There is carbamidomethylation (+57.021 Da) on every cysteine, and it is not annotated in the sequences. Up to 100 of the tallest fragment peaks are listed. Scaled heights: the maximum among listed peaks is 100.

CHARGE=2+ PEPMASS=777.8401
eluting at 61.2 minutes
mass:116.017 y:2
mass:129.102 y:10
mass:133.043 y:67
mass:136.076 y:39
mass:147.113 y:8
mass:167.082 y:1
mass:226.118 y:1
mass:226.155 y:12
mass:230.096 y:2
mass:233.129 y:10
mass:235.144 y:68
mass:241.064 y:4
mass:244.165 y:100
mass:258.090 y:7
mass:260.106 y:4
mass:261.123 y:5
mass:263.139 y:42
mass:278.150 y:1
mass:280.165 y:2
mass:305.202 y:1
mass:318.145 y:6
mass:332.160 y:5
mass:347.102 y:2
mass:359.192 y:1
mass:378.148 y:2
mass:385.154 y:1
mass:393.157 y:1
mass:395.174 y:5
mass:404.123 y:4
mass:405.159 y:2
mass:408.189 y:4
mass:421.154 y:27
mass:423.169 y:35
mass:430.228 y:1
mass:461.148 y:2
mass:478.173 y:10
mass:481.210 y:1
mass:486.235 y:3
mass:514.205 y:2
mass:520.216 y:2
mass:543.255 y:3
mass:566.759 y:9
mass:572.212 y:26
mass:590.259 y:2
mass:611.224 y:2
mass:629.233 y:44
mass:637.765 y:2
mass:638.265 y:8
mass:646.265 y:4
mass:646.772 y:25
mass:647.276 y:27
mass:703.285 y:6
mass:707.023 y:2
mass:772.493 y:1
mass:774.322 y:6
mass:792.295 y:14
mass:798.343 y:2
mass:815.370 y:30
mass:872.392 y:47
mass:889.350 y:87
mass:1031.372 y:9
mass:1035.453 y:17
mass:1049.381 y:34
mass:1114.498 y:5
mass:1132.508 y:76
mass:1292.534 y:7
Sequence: YVCPYGPAGCADPK
Match probability: 0.99
Formula: C68H99N17O21S2
Error: +0.9 ppm
Backbone bonds with an ion: 11 of 13
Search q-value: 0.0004
Assignments:
ion	m/z
y1 +K	147.113
y2 +P	244.165
y3 +D	359.192
y4 +A	430.228
y5 +C	590.259
y6 +G	647.276
y8 +PA	815.370
y8²⁺	408.189
y9 +G	872.392
y10 +Y	1035.453
y11 +P	1132.508
y11²⁺	566.759
y12 +C	1292.534
y12²⁺	646.772
b2 +YV	263.139
b3 +C	423.169
b4 +P	520.216
y1-H2O	129.102
y2-H2O	226.155
y8-NH3	798.343
y11-H2O	1114.498
y12-H2O²⁺	637.765
y12-NH3²⁺	638.265
b3-H2O	405.159
a2	235.144
a3	395.174
int. GPA	226.118
int. CP-CO	230.096
int. PY-CO	233.129
int. CP	258.090
int. VC	260.106
int. PY	261.123
int. PYG	318.145
int. CAD	347.102
int. GCAD	404.123
int. CPY	421.154
int. CPYG	478.173
int. PYGPA	486.235
int. PYGPAG	543.255
int. PAGCAD	572.212
immonium C(cam)	133.043
immonium Y	136.076

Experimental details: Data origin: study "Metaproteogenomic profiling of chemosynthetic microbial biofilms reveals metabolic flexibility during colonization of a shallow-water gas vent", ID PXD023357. Proteolysis was carried out with trypsin.